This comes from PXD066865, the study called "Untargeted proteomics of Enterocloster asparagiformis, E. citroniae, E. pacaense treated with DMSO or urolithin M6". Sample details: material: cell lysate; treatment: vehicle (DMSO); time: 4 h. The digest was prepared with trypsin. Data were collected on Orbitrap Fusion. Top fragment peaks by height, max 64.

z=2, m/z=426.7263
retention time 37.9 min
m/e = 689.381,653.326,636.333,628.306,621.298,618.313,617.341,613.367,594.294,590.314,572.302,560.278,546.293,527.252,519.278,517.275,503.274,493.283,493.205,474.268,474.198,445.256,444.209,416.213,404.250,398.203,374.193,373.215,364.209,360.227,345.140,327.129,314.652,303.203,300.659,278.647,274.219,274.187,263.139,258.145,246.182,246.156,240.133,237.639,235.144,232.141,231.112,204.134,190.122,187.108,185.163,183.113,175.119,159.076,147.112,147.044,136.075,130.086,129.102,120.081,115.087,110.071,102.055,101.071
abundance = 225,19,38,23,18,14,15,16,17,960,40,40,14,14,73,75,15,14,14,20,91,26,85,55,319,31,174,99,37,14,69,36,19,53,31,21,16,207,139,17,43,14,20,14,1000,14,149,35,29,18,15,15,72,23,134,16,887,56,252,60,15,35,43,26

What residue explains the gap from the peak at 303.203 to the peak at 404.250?
Gap: 101.047 | Match: threonine (T) | Residue mass: 101.048

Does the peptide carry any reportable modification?
No, none.

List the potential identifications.
1. YVADTGVK, very strong

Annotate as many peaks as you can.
{"a2": 235.144, "y6": 590.314, "Y immonium": 136.075, "y4": 404.250, "y1-H2O": 129.102, "y7": 689.381, "b2": 263.139, "y1": 147.112, "y5": 519.278, "ADTG internal": 345.140, "y1-NH3": 130.086, "y3": 303.203, "y2": 246.182, "y6-H2O": 572.302, "TG internal": 159.076, "TGV-H2O internal": 240.133, "TGV internal": 258.145}

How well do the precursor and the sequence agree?
theoretical_mz=426.7267; error=-1.0 ppm.

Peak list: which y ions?
y1, y2, y3, y4, y5, y6 and y7.